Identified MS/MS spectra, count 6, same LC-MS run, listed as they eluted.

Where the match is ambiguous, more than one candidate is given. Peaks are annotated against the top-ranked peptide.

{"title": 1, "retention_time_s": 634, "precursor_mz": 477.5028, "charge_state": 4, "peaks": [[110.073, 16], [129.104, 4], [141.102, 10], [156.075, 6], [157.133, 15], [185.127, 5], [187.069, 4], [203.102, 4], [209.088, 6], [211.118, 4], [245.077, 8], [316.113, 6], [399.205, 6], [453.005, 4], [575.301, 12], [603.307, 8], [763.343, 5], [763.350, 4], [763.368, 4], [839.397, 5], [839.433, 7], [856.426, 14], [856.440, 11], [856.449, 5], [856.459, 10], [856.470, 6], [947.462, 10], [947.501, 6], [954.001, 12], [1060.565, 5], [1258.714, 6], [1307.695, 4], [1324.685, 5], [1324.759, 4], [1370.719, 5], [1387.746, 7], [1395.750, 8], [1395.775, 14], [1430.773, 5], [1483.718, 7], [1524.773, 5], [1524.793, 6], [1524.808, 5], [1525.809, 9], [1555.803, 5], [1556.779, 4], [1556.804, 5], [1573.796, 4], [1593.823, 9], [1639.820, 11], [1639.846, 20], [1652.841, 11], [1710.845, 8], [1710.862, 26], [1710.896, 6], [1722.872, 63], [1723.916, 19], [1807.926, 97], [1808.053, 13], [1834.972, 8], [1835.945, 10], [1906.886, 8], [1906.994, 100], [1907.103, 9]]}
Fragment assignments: {"156.075": "y1", "856.440": "y7", "1395.750": "y12", "1524.808": "y13", "1639.820": "y14", "1710.862": "y15", "1807.926": "y16", "603.307": "y16^3+", "1307.695": "y11-17", "316.113": "ADE internal", "110.073": "Imm-H", "1525.809": "y13 13C"}
What it could be: {"VPADEAQARIPYARVNH": 0.90}
Chemical formula: C83H131N27O25; Mass error: +0.6 ppm; Protein: 5'-3' exonuclease PLD3 (PLD3, Q8IV08); Residues: 400-416; Stretches of unproven order: A6-I10, P11-N16

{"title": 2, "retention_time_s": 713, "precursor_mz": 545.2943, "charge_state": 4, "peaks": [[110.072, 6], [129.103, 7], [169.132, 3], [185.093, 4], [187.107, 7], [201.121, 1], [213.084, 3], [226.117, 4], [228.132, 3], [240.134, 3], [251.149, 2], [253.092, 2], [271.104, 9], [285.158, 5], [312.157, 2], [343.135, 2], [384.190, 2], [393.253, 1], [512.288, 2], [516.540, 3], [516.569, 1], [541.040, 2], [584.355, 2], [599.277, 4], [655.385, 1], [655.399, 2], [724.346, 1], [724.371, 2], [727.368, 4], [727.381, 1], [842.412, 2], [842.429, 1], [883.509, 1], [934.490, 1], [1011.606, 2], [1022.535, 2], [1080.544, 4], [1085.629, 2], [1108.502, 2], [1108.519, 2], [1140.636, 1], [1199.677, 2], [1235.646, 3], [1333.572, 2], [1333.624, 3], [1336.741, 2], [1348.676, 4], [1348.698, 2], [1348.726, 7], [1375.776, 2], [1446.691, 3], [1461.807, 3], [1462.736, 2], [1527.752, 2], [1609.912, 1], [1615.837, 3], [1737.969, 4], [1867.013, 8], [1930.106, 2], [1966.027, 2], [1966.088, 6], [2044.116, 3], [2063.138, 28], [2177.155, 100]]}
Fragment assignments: {"271.104": "y2", "384.190": "y3", "599.277": "y5", "727.368": "y6", "842.412": "y7", "1737.969": "y15", "1867.013": "y16", "1966.088": "y17", "2063.138": "y18", "516.540": "y18^4+", "213.084": "b2", "312.157": "b3", "1336.741": "b12", "253.092": "y2-18", "185.093": "a2", "541.040": "prec-17^4+", "110.072": "Imm-H"}
What it could be: {"DPVEKALRDAKLDKSQIHD": 0.99}
Chemical formula: C93H156N28O32; Mass error: +1.9 ppm; Protein: Heat shock cognate 71 kDa protein (HSPA8, P11142); Residues: 315-333; Stretches of unproven order: K5-L12, S15-Q16, H18-D19

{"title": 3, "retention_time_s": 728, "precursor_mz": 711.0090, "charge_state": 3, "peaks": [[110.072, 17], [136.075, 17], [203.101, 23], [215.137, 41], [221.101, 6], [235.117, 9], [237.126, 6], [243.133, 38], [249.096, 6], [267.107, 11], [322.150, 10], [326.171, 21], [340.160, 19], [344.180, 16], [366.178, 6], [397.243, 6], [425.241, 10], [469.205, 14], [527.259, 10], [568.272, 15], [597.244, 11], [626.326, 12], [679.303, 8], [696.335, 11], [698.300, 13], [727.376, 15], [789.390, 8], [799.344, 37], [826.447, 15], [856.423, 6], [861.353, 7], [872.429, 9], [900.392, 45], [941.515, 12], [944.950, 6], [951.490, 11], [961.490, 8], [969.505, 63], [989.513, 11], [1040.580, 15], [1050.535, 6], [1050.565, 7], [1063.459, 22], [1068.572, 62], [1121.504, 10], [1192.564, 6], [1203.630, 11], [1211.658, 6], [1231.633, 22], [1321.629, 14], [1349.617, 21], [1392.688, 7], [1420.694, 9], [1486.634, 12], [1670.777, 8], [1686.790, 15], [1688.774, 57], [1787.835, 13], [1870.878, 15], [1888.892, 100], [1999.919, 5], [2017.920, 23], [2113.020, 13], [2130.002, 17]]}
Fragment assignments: {"203.101": "y2", "340.160": "y3", "469.205": "y4", "568.272": "y5", "696.335": "y6", "799.344": "y7", "900.392": "y8", "1063.459": "y9", "1688.774": "y15", "1787.835": "y16", "1888.892": "y17", "944.950": "y17^2+", "2017.920": "y18", "243.133": "b2", "344.180": "b3", "969.505": "b9", "1068.572": "b10", "1231.633": "b11", "322.150": "y3-18", "679.303": "y6-17", "1670.777": "y15-18", "1870.878": "y17-18", "1999.919": "y18-18", "326.171": "b3-18", "425.241": "b4-18", "951.490": "b9-18", "1050.565": "b10-18", "215.137": "a2", "1040.580": "a10", "267.107": "EH internal", "366.178": "VEH internal", "527.259": "PRSGE internal", "626.326": "PRSGEV internal", "110.072": "Imm-H", "136.075": "Imm-Y"}
What it could be: {"LETVPRSGEVYTCQVEHPS": 0.99}
Chemical formula: C91H143N25O32S; Mass error: +0.0 ppm; Stretches of unproven order: P5-E9, P18-S19

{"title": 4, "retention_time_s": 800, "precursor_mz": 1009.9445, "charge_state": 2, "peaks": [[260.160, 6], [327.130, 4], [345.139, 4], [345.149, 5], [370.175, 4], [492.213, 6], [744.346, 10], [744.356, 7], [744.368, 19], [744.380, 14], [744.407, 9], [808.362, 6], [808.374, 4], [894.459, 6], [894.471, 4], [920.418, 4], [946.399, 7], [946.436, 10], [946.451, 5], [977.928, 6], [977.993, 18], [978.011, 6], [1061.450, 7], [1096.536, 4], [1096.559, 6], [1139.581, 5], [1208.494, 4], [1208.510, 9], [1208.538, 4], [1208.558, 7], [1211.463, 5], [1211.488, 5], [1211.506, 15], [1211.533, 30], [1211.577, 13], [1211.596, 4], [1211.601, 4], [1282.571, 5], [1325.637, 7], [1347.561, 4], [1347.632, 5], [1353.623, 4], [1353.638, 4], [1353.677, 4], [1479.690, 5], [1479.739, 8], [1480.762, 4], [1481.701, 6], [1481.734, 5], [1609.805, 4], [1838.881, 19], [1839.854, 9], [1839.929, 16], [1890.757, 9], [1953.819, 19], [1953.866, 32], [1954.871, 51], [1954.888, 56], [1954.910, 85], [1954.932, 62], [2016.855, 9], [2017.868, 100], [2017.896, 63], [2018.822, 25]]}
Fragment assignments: {"808.362": "y7", "345.139": "b3", "492.213": "b4", "894.459": "b7", "1211.533": "b10", "1282.571": "b11", "1353.623": "b12", "744.368": "y7-64", "1061.450": "y10-64", "1839.854": "y16-64", "327.130": "b3-18"}
What it could be: {"DTQFVRFDSDAASQRM(ox)E": 0.90}
Chemical formula: C83H127N25O32S; Mass error: -2.7 ppm; Protein: HLA class I histocompatibility antigen, A alpha chain (HLA-A, P04439); Residues: 54-70; Stretches of unproven order: D1-Q3, V5-F7, D8-D10, S13-E17

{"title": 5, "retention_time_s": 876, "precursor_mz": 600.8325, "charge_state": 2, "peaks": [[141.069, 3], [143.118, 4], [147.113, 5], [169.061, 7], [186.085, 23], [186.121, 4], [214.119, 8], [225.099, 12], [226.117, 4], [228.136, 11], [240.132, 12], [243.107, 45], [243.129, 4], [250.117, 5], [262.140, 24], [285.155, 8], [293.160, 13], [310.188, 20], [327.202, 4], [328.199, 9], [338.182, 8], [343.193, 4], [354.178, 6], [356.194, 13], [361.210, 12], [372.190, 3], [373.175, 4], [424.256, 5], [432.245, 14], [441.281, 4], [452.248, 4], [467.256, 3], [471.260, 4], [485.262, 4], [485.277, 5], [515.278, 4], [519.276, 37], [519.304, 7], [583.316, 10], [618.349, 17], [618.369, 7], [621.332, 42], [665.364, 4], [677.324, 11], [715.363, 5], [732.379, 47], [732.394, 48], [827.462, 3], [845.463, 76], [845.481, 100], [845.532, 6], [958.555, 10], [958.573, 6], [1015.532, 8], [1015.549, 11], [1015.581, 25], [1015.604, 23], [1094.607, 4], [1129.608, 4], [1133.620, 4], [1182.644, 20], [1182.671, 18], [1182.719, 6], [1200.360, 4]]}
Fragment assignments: {"147.113": "y1", "262.140": "y2", "361.210": "y3", "432.245": "y4", "519.276": "y5", "618.349": "y6", "732.394": "y7", "845.481": "y8", "958.555": "y9", "1015.581": "y10", "1129.608": "y11", "186.085": "b2", "243.107": "b3", "356.194": "b4", "583.316": "b6", "343.193": "y3-18", "715.363": "y7-17", "827.462": "y8-18", "471.260": "y9-17^2+", "169.061": "b2-17", "225.099": "b3-18", "338.182": "b4-18", "452.248": "b5-17", "665.364": "b7-17", "328.199": "a4", "214.119": "NV internal", "228.136": "LN internal", "285.155": "NGI internal", "327.202": "LNV internal", "372.190": "NVSA internal", "373.175": "SAVD internal"}
What it could be: {"ANGILNVSAVDK": 0.99}
Chemical formula: C51H89N15O18; Mass error: -0.5 ppm; Protein: Heat shock cognate 71 kDa protein (HSPA8, P11142); Residues: 482-493; Stretches of unproven order: none

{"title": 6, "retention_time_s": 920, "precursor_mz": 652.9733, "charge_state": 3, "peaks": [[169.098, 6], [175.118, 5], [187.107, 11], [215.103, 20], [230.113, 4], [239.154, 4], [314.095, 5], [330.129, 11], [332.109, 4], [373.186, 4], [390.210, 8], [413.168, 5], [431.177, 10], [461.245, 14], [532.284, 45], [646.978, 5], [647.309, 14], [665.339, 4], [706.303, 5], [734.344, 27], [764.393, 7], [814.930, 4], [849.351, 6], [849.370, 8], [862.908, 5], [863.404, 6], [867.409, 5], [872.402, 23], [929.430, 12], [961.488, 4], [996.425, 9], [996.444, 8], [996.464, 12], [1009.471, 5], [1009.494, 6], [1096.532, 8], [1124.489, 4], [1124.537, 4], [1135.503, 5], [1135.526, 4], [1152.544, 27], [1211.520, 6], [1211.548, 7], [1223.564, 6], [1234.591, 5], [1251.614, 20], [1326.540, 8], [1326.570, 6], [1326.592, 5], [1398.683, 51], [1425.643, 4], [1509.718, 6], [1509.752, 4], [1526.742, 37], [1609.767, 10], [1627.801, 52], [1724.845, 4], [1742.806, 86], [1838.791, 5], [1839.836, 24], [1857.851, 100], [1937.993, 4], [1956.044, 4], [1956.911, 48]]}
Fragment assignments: {"175.118": "y1", "390.210": "y3", "461.245": "y4", "532.284": "y5", "647.309": "y6", "734.344": "y7", "849.370": "y8", "996.444": "y9", "1152.544": "y10", "1251.614": "y11", "1398.683": "y12", "1526.742": "y13", "1627.801": "y14", "1742.806": "y15", "1857.851": "y16", "929.430": "y16^2+", "215.103": "b2", "330.129": "b3", "431.177": "b4", "706.303": "b6", "961.488": "b8", "1223.564": "b10", "1425.643": "b12", "373.186": "y3-17", "1135.503": "y10-17", "1234.591": "y11-17", "1509.718": "y13-17", "1609.767": "y14-18", "862.908": "y15-18^2+", "863.404": "y15-17^2+", "1839.836": "y16-18", "413.168": "b4-18", "187.107": "a2", "646.978": "prec-18^3+", "1956.911": "prec", "230.113": "TQ internal", "332.109": "DDT internal"}
What it could be: {"VDDTQFVRFDSDAASQR": 0.99}
Chemical formula: C82H125N25O31; Mass error: +0.4 ppm; Protein: HLA class I histocompatibility antigen, A alpha chain (HLA-A, P04439); Residues: 52-68; Stretches of unproven order: S15-Q16

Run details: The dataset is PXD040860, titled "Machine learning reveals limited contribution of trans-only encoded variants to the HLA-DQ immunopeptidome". Taxonomy: Homo sapiens. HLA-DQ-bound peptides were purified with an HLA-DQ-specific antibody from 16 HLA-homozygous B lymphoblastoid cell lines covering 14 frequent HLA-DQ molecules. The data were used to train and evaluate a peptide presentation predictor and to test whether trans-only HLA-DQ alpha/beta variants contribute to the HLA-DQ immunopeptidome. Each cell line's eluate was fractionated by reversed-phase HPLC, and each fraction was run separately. Enzyme: none (no digestion step). Acquired on TripleTOF 5600.